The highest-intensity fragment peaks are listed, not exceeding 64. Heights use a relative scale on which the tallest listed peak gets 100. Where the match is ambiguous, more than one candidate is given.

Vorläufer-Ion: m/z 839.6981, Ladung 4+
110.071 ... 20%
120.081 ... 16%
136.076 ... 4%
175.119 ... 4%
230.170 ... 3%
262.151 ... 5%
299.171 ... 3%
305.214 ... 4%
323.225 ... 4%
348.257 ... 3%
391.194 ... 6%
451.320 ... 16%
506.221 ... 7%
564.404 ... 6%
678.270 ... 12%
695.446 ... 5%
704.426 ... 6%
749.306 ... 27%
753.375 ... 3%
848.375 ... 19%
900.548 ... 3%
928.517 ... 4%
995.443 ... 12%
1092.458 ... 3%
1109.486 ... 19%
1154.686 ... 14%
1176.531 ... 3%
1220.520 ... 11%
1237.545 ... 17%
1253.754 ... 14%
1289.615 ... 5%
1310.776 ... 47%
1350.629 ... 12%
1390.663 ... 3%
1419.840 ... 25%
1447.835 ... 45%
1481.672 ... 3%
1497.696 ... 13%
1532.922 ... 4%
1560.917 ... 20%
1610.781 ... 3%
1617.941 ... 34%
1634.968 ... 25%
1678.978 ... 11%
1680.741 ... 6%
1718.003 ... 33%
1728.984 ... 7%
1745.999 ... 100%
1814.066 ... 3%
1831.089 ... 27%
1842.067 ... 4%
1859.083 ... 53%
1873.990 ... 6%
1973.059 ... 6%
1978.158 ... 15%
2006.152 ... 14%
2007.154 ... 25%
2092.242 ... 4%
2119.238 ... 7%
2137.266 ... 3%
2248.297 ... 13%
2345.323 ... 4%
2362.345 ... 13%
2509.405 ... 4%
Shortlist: {"[TMTpro]-RPGSPELLVGHLGQIFIQNFVAGDDESR": "very high"}
Calculated monoisotopic mass: 3354.7645 Da; Observed mass: 3354.763 Da
Labelled peaks: {"175.119": "y1 +R", "262.151": "y2 +S", "391.194": "y3 +E", "506.221": "y4 +D", "678.270": "y6 +GD", "749.306": "y7 +A", "848.375": "y8 +V", "995.443": "y9 +F", "1109.486": "y10 +N", "1237.545": "y11 +Q", "1350.629": "y12 +I", "1497.696": "y13 +F", "1610.781": "y14 +I", "928.517": "b6", "1154.686": "b8 +LL", "1253.754": "b9 +V", "1310.776": "b10 +G", "1447.835": "b11 +H", "1560.917": "b12 +L", "1617.941": "b13 +G", "1745.999": "b14 +Q", "1859.083": "b15 +I", "2006.152": "b16 +F", "2119.238": "b17 +I", "1092.458": "y10-NH3", "1220.520": "y11-NH3", "1728.984": "b14-NH3", "1842.067": "b15-NH3", "1419.840": "a11", "1532.922": "a12", "1718.003": "a14", "1831.089": "a15", "1978.158": "a16", "299.171": "int LGQ", "110.071": "imm H", "120.081": "imm F", "305.214": "cleaved tag", "2007.154": "b16 isotope"}

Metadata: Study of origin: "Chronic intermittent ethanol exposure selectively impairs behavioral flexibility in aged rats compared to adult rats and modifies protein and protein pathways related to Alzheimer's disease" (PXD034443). This sample is of Rattus norvegicus origin. Conditions of this sample: material: hippocampus; time: young adult (8 weeks old at start); tmt mix: ethanol gavage and water gavage rats; fraction: 15. The proteins had been digested by trypsin. Note that the instrument was Q Exactive HF.